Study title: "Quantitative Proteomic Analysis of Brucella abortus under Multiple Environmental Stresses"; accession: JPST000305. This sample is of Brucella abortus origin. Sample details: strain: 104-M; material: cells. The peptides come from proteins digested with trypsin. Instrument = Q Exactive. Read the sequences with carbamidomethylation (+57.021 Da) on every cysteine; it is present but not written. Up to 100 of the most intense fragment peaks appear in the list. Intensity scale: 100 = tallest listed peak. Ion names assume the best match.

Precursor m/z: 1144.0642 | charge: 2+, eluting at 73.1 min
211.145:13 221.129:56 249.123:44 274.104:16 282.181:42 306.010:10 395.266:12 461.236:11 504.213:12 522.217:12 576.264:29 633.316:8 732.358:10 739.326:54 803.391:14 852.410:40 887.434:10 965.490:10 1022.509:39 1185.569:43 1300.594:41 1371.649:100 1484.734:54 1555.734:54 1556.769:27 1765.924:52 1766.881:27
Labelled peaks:
| m/z | ion |
|---|---|
| 461.236 | y4 |
| 576.264 | y5 |
| 739.326 | y6 |
| 852.410 | y7 |
| 965.490 | y8 |
| 1022.509 | y9 |
| 1185.569 | y10 |
| 1300.594 | y11 |
| 1371.649 | y12 |
| 1484.734 | y13 |
| 1555.734 | y14 |
| 1765.924 | y16 |
| 249.123 | b2 |
| 522.217 | b5 |
| 732.358 | b7 |
| 803.391 | b8 |
| 504.213 | b5-H2O |
| 221.129 | a2 |
| 211.145 | internal PL |
| 274.104 | internal TGD |
| 282.181 | internal PLA |
| 395.266 | internal PLAI |
Top candidate: TFTGDPLAIADYGLLYDEQGK
Estimated probability: 99%
Mods: none; Mass error: +3.6 ppm; Explained intensity: 90%; Backbone bonds with an ion: 13 of 20; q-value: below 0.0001; Source protein: Ribosome maturation factor RimM (rimM, Q57AY3); Measured neutral mass: 2286.114 Da